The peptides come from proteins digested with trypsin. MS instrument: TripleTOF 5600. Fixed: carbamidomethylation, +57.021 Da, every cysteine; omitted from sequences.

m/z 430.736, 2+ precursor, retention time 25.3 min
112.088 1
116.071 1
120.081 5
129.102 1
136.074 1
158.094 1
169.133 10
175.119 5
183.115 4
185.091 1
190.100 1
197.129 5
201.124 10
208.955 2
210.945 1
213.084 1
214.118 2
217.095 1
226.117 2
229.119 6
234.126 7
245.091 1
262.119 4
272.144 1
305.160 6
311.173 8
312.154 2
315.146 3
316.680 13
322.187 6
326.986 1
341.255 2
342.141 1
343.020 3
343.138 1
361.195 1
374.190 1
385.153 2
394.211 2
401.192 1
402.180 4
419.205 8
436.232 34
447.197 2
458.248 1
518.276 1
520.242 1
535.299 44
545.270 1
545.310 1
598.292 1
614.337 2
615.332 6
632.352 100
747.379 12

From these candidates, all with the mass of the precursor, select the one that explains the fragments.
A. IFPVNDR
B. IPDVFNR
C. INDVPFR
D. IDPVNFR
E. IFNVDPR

IDPVNFR, labeled D.

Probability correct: 99%
Ions assigned:
| m/z | ion |
|---|---|
| 112.088 | R-17 immonium |
| 120.081 | F immonium |
| 158.094 | y1-17 |
| 169.133 | int. PV-28 |
| 175.119 | y1 |
| 197.129 | int. PV |
| 201.124 | a2 |
| 214.118 | int. VN |
| 229.119 | b2 |
| 234.126 | int. NF-28 |
| 262.119 | int. NF |
| 305.160 | y2-17 |
| 311.173 | int. PVN |
| 312.154 | int. DPV |
| 316.680 | y5^2 |
| 322.187 | y2 |
| 374.190 | y6^2 |
| 419.205 | y3-17 |
| 436.232 | y3 |
| 518.276 | y4-17 |
| 535.299 | y4 |
| 632.352 | y5 |
| 747.379 | y6 |